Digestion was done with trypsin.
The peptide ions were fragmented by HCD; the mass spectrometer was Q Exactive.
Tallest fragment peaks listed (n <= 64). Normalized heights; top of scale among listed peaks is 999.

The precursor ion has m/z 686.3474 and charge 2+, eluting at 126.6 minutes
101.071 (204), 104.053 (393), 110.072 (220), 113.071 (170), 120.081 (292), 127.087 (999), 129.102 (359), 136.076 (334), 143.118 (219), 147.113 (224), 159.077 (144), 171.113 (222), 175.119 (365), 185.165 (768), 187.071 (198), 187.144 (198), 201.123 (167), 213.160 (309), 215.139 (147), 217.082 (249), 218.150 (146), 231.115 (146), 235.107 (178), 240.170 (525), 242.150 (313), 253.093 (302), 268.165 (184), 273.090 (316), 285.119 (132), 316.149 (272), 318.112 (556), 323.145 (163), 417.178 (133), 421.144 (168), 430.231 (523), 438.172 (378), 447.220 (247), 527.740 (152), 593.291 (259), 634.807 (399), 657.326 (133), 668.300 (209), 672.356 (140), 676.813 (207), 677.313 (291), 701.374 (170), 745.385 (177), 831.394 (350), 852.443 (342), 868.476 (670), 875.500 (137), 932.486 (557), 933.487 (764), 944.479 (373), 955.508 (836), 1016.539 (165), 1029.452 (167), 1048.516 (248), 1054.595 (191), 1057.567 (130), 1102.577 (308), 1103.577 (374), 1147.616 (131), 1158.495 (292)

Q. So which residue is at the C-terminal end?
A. The residue is lysine (K).

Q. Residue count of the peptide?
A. It has 13 residues.

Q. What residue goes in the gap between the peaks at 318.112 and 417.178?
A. They sit 99.066 apart, and that matches valine (V) (residue mass 99.068).

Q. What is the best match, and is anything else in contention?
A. N(deam)AMVSPVLEPDAK - 98%

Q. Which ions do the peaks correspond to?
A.
147.113  y(1)
218.150  y(2)
430.231  y(4)
672.356  y(6)
868.476  y(8)
955.508  y(9)
187.071  b(2)
318.112  b(3)
417.178  b(4)
129.102  y(1)-18
201.123  y(2)-17
316.149  y(3)-17
159.077  a(2)
104.053  Imm-M

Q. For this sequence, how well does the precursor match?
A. The theoretical m/z is 686.3449, which gives an error of +3.7 ppm.

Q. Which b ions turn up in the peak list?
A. b2, b3 and b4.

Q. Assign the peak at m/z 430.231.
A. m/z 430.231 is due to y(4), that is, the last 4 residues (PDAK), charge 1+.

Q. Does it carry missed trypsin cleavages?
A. Count: 0.